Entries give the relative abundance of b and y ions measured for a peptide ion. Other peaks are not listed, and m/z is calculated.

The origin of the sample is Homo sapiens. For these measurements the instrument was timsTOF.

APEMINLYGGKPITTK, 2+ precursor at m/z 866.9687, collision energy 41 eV
298.140 904 b3
349.208 999 y3
429.180 809 b4
542.264 790 b5
559.345 780 y5
687.440 666 y6
744.461 533 y7
769.391 980 b7
801.483 818 y8
932.455 352 b8
964.546 590 y9
1077.630 380 y10
1191.673 599 y11
1304.757 333 y12
1435.798 590 y13
1564.840 723 y14

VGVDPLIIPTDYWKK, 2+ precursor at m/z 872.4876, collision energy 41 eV
468.245 999 b5
581.329 369 b6
694.413 617 b7
807.497 650 b8
937.478 630 y7
1163.646 302 y9

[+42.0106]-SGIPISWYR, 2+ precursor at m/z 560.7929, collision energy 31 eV
300.155 737 b3
397.208 446 b4
597.324 999 b6
724.378 407 y5
783.404 659 b7
821.430 882 y6
934.515 417 y7

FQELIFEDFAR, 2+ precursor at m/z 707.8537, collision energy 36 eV
276.134 471 b2
393.224 438 y3
405.177 567 b3
508.251 178 y4
518.261 389 b4
631.345 188 b5
637.294 231 y5
778.413 78 b6
784.362 999 y6
897.446 467 y7
907.456 123 b7
1010.531 158 y8
1139.573 279 y9
1169.551 178 b9

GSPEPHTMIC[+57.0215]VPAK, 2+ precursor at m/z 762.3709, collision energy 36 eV
218.150 999 y2
371.156 816 b4
414.271 713 y4
687.386 455 y6
1110.471 441 b10
1153.586 661 y10
1209.539 257 b11
1282.628 551 y11
1379.681 264 y12

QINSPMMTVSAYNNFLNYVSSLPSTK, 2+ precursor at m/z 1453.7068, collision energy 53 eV
432.245 457 y4
540.278 800 b5
545.329 357 y5
632.361 661 y6
719.393 999 y7
802.359 450 b7
818.462 542 y8
981.525 582 y9
1002.475 318 b9
1089.507 470 b10
1160.544 542 b11
1355.721 800 y12
1469.763 357 y13

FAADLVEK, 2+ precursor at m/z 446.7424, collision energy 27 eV
219.113 345 b2
276.155 417 y2
290.150 156 b3
375.224 143 y3
405.177 398 b4
488.308 414 y4
518.261 237 b5
603.335 277 y5
617.329 106 b6
674.372 999 y6
745.409 557 y7
746.372 345 b7

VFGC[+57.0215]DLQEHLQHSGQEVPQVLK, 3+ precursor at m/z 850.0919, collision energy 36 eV
359.265 838 y3
487.324 402 y4
579.223 436 b5
584.377 670 y5
611.333 798 y11++
664.309 288 b11++
675.362 885 y12++
692.307 476 b6
732.838 630 b12++
776.354 248 b13++
800.434 657 y14++
812.488 309 y7
820.366 992 b7
864.955 798 y15++
928.984 530 y16++
940.546 329 y8
949.408 617 b8
982.950 416 b17++
985.526 389 y17++
997.568 295 y9
1031.476 677 b18++
1043.040 463 y18++
1084.600 335 y10
1086.467 241 b9
1095.505 503 b19++
1123.055 798 y19++
1145.039 999 b20++
1151.566 537 y20++
1201.582 389 b21++
1225.100 530 y21++

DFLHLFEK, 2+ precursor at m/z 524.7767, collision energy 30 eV
263.103 247 b2
376.187 461 b3
423.224 659 y3
513.246 999 b4
536.308 560 y4
626.330 670 b5
673.367 977 y5
773.398 401 b6
786.451 752 y6
902.441 659 b7
933.519 555 y7

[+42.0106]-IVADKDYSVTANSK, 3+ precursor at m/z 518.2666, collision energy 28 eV
348.188 254 y3
419.225 999 y4
520.273 723 y5
619.341 333 y6
649.815 299 y12++
699.349 197 y13++
703.844 424 b13++
934.452 174 b8